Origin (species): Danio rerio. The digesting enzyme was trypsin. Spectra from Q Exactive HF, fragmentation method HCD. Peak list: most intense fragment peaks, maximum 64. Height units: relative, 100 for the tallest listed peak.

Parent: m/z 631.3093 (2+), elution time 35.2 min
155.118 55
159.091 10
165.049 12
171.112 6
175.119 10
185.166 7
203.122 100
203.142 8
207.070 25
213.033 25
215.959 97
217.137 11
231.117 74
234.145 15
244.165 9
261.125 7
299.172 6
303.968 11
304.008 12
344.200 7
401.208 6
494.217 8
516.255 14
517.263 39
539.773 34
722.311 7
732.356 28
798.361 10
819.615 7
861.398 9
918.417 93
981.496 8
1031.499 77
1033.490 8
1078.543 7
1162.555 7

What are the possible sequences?
VMLGETNPADSK
Est. probability: 99%

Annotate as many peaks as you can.
internal-LG 171.112, a2 203.122, b2 231.117, y2 234.145, b3 344.200, y10²⁺ 516.255, y5 517.263, y7 732.356, y8 861.398, y9 918.417, y10 1031.499, y11 1162.555